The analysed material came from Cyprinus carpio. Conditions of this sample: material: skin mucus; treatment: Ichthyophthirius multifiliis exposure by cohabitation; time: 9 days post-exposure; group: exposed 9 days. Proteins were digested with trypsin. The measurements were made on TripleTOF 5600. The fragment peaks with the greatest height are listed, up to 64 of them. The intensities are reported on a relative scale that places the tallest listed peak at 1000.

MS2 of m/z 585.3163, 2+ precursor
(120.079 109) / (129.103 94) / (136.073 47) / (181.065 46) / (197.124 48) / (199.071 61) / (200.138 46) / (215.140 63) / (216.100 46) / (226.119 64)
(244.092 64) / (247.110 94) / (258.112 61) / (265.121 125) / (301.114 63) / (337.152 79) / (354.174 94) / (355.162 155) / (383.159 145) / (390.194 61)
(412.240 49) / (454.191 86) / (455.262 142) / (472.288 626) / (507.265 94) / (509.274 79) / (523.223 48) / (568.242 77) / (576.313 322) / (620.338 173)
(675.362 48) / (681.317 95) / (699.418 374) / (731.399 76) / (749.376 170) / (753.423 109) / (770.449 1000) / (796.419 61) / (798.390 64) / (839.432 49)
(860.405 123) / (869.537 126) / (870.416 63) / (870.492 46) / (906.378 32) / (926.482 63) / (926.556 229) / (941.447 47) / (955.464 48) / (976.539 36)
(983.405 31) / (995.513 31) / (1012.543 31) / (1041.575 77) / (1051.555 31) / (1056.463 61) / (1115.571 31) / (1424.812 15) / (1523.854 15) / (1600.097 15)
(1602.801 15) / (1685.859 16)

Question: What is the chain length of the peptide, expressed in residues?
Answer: It contains 11 residues.

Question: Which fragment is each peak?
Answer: y4 (472.288), y6 (699.418), y7 (770.449), y8 (869.537), y9 (926.556), y10 (1041.575), b2 (244.092), b3 (301.114), b10 (995.513), y4-17 (455.262), y7-17 (753.423), b4-17 (383.159), b5-17 (454.191), b6-17 (568.242), b7-17 (681.317), a2 (216.100), parent-18^2 (576.313)

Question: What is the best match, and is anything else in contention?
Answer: QDGVANIPISR, 99%